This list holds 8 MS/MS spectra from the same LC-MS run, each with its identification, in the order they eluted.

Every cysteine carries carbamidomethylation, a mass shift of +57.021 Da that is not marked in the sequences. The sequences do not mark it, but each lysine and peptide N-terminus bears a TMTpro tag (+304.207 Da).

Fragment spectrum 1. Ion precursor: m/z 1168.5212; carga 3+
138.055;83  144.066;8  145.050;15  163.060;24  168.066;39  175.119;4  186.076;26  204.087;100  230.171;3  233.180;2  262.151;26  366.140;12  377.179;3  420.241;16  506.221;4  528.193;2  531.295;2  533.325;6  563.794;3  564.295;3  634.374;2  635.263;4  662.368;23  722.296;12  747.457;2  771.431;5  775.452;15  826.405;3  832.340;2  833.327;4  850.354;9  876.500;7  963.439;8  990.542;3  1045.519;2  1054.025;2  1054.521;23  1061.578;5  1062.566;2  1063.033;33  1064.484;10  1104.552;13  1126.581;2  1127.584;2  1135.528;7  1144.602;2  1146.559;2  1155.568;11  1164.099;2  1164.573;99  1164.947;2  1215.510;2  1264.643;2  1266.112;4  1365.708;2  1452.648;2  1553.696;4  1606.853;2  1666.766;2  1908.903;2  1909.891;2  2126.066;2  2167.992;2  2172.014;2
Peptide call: DLEITN(HexNAc2Hex6)ATLQSEEDSR (prob. 90%)
PTMs: an N-glycan of composition HexNAc2Hex6 on N6
Error: +4.4 ppm
Bonds covered: 15 of 15
Order taken from the database: none
Ion assignments:
m/z 204.087: oxonium HexNAc
m/z 1164.573: Y1++
m/z 138.055: oxonium HexNAc fragment
m/z 168.066: oxonium HexNAc-2H2O
m/z 1063.033: Y0++
m/z 186.076: oxonium HexNAc-H2O
m/z 262.151: y2
m/z 662.368: b3
m/z 420.241: b1
m/z 775.452: b4
m/z 366.140: oxonium HexHexNAc
m/z 722.296: y6
m/z 1064.484: y9
m/z 850.354: y7
m/z 963.439: y8
m/z 144.066: oxonium HexNAc fragment
m/z 876.500: b5
m/z 1135.528: y10
m/z 533.325: b2
m/z 1061.578: b7
m/z 506.221: y4
m/z 1266.112: Y2++
m/z 833.327: y7-NH3
m/z 175.119: y1
m/z 635.263: y5
m/z 377.179: y3
m/z 990.542: b6
m/z 634.374: a3
m/z 832.340: y7-H2O
m/z 747.457: a4
m/z 528.193: oxonium Hex2HexNAc

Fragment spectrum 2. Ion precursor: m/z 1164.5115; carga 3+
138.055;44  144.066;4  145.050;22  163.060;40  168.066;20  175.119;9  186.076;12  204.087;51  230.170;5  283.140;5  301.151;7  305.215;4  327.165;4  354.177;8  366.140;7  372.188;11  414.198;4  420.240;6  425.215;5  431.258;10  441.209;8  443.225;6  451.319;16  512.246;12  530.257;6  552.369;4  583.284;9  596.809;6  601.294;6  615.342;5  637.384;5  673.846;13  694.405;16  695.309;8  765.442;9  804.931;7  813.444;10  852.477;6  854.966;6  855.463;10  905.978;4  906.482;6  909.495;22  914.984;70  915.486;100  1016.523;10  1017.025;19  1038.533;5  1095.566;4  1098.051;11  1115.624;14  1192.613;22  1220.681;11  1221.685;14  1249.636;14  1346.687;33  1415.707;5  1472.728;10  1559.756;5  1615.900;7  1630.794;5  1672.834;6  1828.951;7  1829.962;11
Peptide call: DVN(HexNAc2Hex9)YTQIVVDR picked at isotope +1 (prob. 90%)
PTMs: an N-glycan of composition HexNAc2Hex9 on N3
Bonds covered: 2 of 10
Order taken from the database: V2-D10
Ion assignments:
m/z 915.486: Y1++ isotope
m/z 914.984: Y1++
m/z 204.087: oxonium HexNAc
m/z 138.055: oxonium HexNAc fragment
m/z 168.066: oxonium HexNAc-2H2O
m/z 1017.025: Y2++ isotope
m/z 186.076: oxonium HexNAc-H2O
m/z 1829.962: Y1 isotope
m/z 372.188: y3-NH3
m/z 1016.523: Y2++
m/z 813.444: y7-NH3
m/z 175.119: y1
m/z 366.140: oxonium HexHexNAc
m/z 1828.951: Y1
m/z 420.240: b1
m/z 615.342: b3-H2O
m/z 144.066: oxonium HexNAc fragment
m/z 305.215: cleaved tag

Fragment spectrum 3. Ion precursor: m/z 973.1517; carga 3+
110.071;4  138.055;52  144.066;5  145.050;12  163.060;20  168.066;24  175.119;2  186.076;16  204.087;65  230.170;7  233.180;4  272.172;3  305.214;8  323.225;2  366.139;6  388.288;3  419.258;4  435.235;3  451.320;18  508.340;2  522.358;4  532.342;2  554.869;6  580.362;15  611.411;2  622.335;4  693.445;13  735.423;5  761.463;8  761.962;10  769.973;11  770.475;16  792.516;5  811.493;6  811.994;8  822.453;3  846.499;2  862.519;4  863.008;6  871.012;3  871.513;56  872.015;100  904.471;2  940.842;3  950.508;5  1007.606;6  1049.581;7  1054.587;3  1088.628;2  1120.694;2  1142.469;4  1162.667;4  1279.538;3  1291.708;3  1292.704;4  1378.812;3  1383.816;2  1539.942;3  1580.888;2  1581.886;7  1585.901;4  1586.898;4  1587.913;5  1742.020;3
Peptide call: NISQVLEK, glycosylated (about 1379 Da of glycan, composition uncertain) (prob. 90%)
Ion assignments:
m/z 872.015: Y1++ isotope
m/z 204.087: oxonium HexNAc
m/z 871.513: Y1++
m/z 138.055: oxonium HexNAc fragment
m/z 168.066: oxonium HexNAc-2H2O
m/z 451.320: y1
m/z 770.475: Y0++ isotope
m/z 186.076: oxonium HexNAc-H2O
m/z 580.362: y2
m/z 693.445: y3
m/z 769.973: Y0++
m/z 305.214: cleaved tag
m/z 1007.606: y6
m/z 366.139: oxonium HexHexNAc
m/z 144.066: oxonium HexNAc fragment
m/z 792.516: y4
m/z 419.258: b1
m/z 1742.020: Y1
m/z 1120.694: y7
m/z 532.342: b2
m/z 1088.628: b7
m/z 846.499: b5

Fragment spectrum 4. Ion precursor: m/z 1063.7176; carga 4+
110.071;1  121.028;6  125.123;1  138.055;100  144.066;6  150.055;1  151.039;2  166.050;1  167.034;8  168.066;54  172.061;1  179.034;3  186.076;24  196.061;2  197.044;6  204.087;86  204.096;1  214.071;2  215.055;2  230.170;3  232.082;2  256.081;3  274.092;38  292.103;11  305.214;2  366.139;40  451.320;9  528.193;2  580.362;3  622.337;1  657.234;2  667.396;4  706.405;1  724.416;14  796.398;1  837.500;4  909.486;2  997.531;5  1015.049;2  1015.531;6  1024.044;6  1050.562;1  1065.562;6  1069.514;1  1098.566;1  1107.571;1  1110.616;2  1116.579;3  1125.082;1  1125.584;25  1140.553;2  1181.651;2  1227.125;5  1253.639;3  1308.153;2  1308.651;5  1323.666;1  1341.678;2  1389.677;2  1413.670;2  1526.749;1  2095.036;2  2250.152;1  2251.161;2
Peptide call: N(HexNAc4Hex5NeuAc2)SSLCALCIGSEK (prob. 90%)
PTMs: an N-glycan of composition HexNAc4Hex5NeuAc2 on N1
Error: -1.1 ppm
Bonds covered: 9 of 12
Order taken from the database: N1-L4
Ion assignments:
m/z 138.055: oxonium HexNAc fragment
m/z 204.087: oxonium HexNAc
m/z 168.066: oxonium HexNAc-2H2O
m/z 366.139: oxonium HexHexNAc
m/z 274.092: oxonium NeuAc-H2O
m/z 1125.584: Y1++
m/z 186.076: oxonium HexNAc-H2O
m/z 724.416: y4
m/z 292.103: oxonium NeuAc
m/z 451.320: y1
m/z 144.066: oxonium HexNAc fragment
m/z 1024.044: Y0++
m/z 997.531: y6
m/z 1227.125: Y2++
m/z 1308.651: Y3++ isotope
m/z 837.500: y5
m/z 667.396: y3
m/z 580.362: y2
m/z 657.234: oxonium HexHexNAcNeuAc
m/z 1308.153: Y3++
m/z 1110.616: y7
m/z 1341.678: y9
m/z 528.193: oxonium Hex2HexNAc
m/z 1181.651: y8
m/z 305.214: cleaved tag
m/z 2251.161: Y1 isotope
m/z 706.405: b4
m/z 1050.562: b7
m/z 1323.666: b9
m/z 2250.152: Y1

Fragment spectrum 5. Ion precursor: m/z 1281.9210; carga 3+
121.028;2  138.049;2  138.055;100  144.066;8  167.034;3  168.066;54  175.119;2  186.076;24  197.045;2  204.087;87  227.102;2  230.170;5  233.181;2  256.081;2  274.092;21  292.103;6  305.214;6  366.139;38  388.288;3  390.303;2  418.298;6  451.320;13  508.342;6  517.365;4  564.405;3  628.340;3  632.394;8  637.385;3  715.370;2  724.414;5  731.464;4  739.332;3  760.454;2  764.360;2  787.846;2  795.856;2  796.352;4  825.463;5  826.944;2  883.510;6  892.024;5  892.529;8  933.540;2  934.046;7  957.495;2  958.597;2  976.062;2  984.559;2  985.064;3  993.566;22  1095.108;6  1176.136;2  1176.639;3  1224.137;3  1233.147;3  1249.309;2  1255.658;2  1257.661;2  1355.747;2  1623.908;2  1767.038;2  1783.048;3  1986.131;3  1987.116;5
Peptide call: IVDVNLTSEGK carrying about 2060 Da of N-glycan of unsettled composition, taking the precursor as the M+1 isotope peak (prob. 90%)
Ion assignments:
m/z 138.055: oxonium HexNAc fragment
m/z 204.087: oxonium HexNAc
m/z 168.066: oxonium HexNAc-2H2O
m/z 366.139: oxonium HexHexNAc
m/z 186.076: oxonium HexNAc-H2O
m/z 993.566: Y1++
m/z 274.092: oxonium NeuAc-H2O
m/z 451.320: y1
m/z 632.394: b3
m/z 892.529: Y0++ isotope
m/z 144.066: oxonium HexNAc fragment
m/z 418.298: b1
m/z 292.103: oxonium NeuAc
m/z 305.214: cleaved tag
m/z 508.342: y2
m/z 1095.108: Y2++
m/z 892.024: Y0++
m/z 825.463: y5
m/z 724.414: y4
m/z 517.365: b2
m/z 731.464: b4
m/z 1783.048: Y0
m/z 1986.131: Y1
m/z 1176.639: Y3++ isotope
m/z 637.385: y3
m/z 390.303: a1
m/z 1176.136: Y3++
m/z 958.597: b6

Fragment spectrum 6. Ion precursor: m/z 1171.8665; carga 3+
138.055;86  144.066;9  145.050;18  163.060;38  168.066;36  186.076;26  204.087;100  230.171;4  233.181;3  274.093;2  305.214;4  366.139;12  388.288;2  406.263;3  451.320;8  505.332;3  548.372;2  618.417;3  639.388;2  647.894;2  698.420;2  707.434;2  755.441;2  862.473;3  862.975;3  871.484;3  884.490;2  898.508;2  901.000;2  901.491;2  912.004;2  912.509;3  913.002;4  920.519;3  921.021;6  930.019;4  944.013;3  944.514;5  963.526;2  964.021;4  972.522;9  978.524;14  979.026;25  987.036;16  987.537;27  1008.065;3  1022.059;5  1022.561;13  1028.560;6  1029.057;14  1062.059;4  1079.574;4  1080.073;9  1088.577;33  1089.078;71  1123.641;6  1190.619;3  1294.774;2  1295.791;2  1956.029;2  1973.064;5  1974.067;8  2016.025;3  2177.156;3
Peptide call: TVIRPFYLTN(HexNAc2Hex7)SSGVD (prob. 90%)
PTMs: an N-glycan of composition HexNAc2Hex7 on N10
Error: -2.8 ppm
Bonds covered: 7 of 14
Order taken from the database: R4-L8, S11-V14
Ion assignments:
m/z 204.087: oxonium HexNAc
m/z 138.055: oxonium HexNAc fragment
m/z 1089.078: Y1++ isotope
m/z 168.066: oxonium HexNAc-2H2O
m/z 1088.577: Y1++
m/z 987.537: Y0++ isotope
m/z 186.076: oxonium HexNAc-H2O
m/z 987.036: Y0++
m/z 366.139: oxonium HexHexNAc
m/z 144.066: oxonium HexNAc fragment
m/z 1974.067: Y0 isotope
m/z 921.021: b14++ isotope
m/z 1973.064: Y0
m/z 305.214: cleaved tag
m/z 862.975: b13-NH3++ isotope
m/z 406.263: b1
m/z 912.509: b14-NH3++ isotope
m/z 920.519: b14++
m/z 618.417: b3
m/z 862.473: b13-NH3++
m/z 505.332: b2
m/z 639.388: b8-NH3++
m/z 755.441: b10++
m/z 698.420: b9++
m/z 647.894: b8++
m/z 912.004: b14-NH3++
m/z 1294.774: b8

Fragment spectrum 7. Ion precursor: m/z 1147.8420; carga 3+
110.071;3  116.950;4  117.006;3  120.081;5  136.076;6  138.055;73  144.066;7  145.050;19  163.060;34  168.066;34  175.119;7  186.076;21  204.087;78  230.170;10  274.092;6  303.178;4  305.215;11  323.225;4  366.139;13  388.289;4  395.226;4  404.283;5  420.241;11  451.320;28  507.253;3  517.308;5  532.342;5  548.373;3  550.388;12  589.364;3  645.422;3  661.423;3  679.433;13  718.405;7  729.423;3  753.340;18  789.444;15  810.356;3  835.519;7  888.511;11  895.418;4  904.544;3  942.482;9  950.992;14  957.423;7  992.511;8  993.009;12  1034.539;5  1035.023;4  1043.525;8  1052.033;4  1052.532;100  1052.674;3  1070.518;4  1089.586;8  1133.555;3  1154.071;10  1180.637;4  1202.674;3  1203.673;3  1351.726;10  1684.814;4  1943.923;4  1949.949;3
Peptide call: DMSDGFISN(HexNAc2Hex7)LTIQR (prob. 90%)
PTMs: an N-glycan of composition HexNAc2Hex7 on N9
Error: +2.1 ppm
Bonds covered: 8 of 13
Order taken from the database: M2-D4, S8-L10, T11-I12
Ion assignments:
m/z 1052.532: Y1++
m/z 204.087: oxonium HexNAc
m/z 138.055: oxonium HexNAc fragment
m/z 168.066: oxonium HexNAc-2H2O
m/z 186.076: oxonium HexNAc-H2O
m/z 753.340: b4
m/z 950.992: Y0++
m/z 366.139: oxonium HexHexNAc
m/z 305.215: cleaved tag
m/z 420.241: b1
m/z 1154.071: Y2++
m/z 957.423: b6
m/z 175.119: y1
m/z 144.066: oxonium HexNAc fragment
m/z 120.081: F immonium
m/z 517.308: y4
m/z 1070.518: b7
m/z 303.178: y2
m/z 810.356: b5

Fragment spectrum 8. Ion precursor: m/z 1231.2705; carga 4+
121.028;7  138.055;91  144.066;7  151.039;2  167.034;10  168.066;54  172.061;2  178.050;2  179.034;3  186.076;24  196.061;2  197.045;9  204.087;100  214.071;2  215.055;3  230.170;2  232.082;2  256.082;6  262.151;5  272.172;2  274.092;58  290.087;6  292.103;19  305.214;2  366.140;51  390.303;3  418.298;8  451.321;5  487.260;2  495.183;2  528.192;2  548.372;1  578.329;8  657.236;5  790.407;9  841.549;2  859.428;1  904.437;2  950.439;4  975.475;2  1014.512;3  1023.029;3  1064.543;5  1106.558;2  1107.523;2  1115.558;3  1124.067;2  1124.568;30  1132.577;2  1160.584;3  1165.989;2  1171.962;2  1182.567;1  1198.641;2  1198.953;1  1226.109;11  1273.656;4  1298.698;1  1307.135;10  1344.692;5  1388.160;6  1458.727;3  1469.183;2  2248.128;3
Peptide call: LCPDCPLLAPLN(HexNAc5Hex6NeuAc2NeuGc1)DSR (prob. 90%)
PTMs: an N-glycan of composition HexNAc5Hex6NeuAc2NeuGc1 on N12
Error: +3.5 ppm
Bonds covered: 8 of 14
Order taken from the database: P3-D4, P6-L7, P10-D13, S14-R15
Ion assignments:
m/z 204.087: oxonium HexNAc
m/z 138.055: oxonium HexNAc fragment
m/z 274.092: oxonium NeuAc-H2O
m/z 168.066: oxonium HexNAc-2H2O
m/z 366.140: oxonium HexHexNAc
m/z 1124.568: Y1++
m/z 186.076: oxonium HexNAc-H2O
m/z 292.103: oxonium NeuAc
m/z 1226.109: Y2++
m/z 1307.135: Y3++
m/z 790.407: b4
m/z 578.329: b2
m/z 418.298: b1
m/z 144.066: oxonium HexNAc fragment
m/z 290.087: oxonium NeuGc-H2O
m/z 1388.160: Y4++
m/z 262.151: y2
m/z 1344.692: b9
m/z 657.236: oxonium HexHexNAcNeuAc
m/z 950.439: b5
m/z 1273.656: b8
m/z 1023.029: Y0++
m/z 2248.128: Y1
m/z 1160.584: b7
m/z 390.303: a1
m/z 1132.577: a7
m/z 528.192: oxonium Hex2HexNAc
m/z 305.214: cleaved tag
m/z 1469.183: Y5++

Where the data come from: The sample was prepared from Homo sapiens. CSK lysis, reduction/alkylation, LysC/trypsin digestion, TMTpro 16plex labelling, pooling, high pH reversed-phase fractionation, Fe-NTA phosphopeptide enrichment; nanoLC on Aurora C18, 100 min gradient, Orbitrap Exploris 480 turboTMTpro, HCD. Conditions of this sample: strain: HEC-50B; material: cells; time: 12 days culture; extract: phosphopeptides (Fe-NTA enrichment); mixed conditions: wild type and MAPK14 knockout, 2D monolayer and 3D spheroid; fraction: 4. Proteolysis was carried out with trypsin. Data were collected with HCD fragmentation on Orbitrap Exploris 480.